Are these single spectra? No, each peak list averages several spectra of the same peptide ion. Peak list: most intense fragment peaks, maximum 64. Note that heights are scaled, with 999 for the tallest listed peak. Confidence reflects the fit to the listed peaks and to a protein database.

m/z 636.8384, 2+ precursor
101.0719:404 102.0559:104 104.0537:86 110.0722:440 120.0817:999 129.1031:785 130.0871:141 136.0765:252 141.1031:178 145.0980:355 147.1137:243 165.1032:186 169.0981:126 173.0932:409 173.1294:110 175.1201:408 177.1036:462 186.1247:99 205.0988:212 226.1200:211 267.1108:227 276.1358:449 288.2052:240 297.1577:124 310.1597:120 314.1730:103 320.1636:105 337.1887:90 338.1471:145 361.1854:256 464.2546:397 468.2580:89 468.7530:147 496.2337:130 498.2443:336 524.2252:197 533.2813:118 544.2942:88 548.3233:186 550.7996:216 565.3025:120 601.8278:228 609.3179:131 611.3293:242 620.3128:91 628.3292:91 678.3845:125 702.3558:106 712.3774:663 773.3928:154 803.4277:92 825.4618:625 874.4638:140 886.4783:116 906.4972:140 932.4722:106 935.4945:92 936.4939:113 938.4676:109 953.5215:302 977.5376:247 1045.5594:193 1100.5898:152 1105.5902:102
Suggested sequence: TAFQLTLHGER, probability 99%
Modifications: none
Bond coverage: 8 of 10
Source protein: Sensory histidine kinase/phosphatase NtrB (glnL, P0AFB5)
Position in protein: 266-276
Residues the ladder does not order: T1-A2, G9-E10
Assignments:
101.0719,immonium Q
102.0559,immonium E
110.0722,immonium H
120.0817,immonium F
145.0980,a2
173.0932,b2
175.1201,y1
276.1358,int. FQ
320.1636,b3
361.1854,y3
468.2580,y8-H2O 2+
468.7530,y8-NH3 2+
498.2443,y4
550.7996,y9 2+
611.3293,y5
628.3292,precursor-NH3 2+
712.3774,y6
825.4618,y7
936.4939,y8-NH3
953.5215,y8
1100.5898,y9

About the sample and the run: The sample comes from Escherichia coli. The fragments were produced by HCD.